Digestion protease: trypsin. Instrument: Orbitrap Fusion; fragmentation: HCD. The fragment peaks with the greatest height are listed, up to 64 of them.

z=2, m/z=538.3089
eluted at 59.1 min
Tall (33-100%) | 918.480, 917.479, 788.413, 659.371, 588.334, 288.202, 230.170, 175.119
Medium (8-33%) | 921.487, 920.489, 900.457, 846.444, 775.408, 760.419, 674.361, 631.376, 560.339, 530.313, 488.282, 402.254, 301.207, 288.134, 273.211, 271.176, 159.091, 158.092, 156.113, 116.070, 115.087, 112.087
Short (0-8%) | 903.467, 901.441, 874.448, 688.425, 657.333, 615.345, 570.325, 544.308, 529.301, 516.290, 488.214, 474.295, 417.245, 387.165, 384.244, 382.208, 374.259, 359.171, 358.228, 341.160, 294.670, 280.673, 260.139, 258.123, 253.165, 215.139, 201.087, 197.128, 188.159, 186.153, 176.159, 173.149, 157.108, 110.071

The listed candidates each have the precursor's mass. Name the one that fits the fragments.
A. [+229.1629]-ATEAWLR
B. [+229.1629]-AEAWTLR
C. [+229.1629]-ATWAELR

C, [+229.1629]-ATWAELR. The counts of b and y ions that match are 7 for A, 5 for B and 11 for C.

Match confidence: 99%
Fragment matches: 112.087: imm(R-NH3) | 157.108: y1-H2O | 158.092: y1-NH3 | 159.091: imm(W) | 175.119: y1 | 201.087: int AE | 230.170: cleaved tag | 258.123: int WA | 260.139: int TW-CO | 271.176: y2-NH3 | 273.211: a1 | 288.134: int TW | 288.202: y2 | 301.207: b1 | 341.160: int TWA-H2O | 359.171: int TWA | 374.259: a2 | 384.244: b2-H2O | 387.165: int WAE | 402.254: b2 | 417.245: y3 | 488.214: int TWAE | 488.282: y4 | 529.301: parent-H2O²⁺ | 560.339: a3 | 570.325: b3-H2O | 588.334: b3 | 631.376: a4 | 657.333: y5-NH3 | 659.371: b4 | 674.361: y5 | 760.419: a5 | 775.408: y6 | 788.413: b5